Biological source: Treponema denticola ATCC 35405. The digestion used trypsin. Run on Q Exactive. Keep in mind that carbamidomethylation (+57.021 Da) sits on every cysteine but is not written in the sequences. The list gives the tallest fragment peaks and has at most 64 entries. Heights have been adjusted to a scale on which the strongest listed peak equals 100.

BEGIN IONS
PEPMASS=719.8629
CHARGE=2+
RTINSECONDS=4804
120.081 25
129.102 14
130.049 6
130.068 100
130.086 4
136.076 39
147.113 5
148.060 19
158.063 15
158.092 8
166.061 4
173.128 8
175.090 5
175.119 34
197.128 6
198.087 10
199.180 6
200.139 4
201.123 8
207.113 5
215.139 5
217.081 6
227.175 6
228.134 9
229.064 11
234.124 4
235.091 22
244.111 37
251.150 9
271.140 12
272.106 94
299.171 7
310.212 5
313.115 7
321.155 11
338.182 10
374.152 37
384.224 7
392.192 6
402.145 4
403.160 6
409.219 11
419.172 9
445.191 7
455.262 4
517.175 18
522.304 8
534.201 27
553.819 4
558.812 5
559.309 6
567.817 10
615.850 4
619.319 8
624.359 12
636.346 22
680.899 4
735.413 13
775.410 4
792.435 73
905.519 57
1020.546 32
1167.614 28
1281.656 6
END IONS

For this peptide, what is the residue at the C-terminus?
Arginine, symbol R.

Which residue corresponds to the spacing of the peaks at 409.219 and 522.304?
The separation is 113.085, consistent with leucine or isoleucine (L/I) at residue mass 113.084.

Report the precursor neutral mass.
1437.711 Da [(m/z − 1.00728) × 2].

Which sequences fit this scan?
(+26)-MNFDLGVNLAYR
Estimated confidence: strong
Alternative assignments: none

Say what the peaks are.
120.081,Imm-F
130.068,a1+
136.076,Imm-Y
158.063,b1+
158.092,y1-NH3+
175.119,y1+
200.139,internal NL-CO
228.134,internal NL
244.111,a2+
271.140,internal GVN
272.106,b2+
299.171,internal NLA
321.155,y2-NH3+
338.182,y2+
384.224,internal LGVN
392.192,y3-NH3+
402.145,b3-NH3+
409.219,y3+
419.172,b3+
517.175,b4-NH3+
522.304,y4+
534.201,b4+
619.319,y5-NH3+
636.346,y5+
735.413,y6+
775.410,y7-NH3+
792.435,y7+
905.519,y8+
1020.546,y9+
1167.614,y10+
1281.656,y11+

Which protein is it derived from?
Major outer sheath protein (TDE_0405, F7IWF6), residues 77 to 88.

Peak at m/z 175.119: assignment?
m/z 175.119 is assigned as y1+, that is, the last residue (R), charge 1+.

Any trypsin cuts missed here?
None present.

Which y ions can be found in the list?
y1, y2, y3, y4, y5, y6, y7, y8, y9, y10 and y11.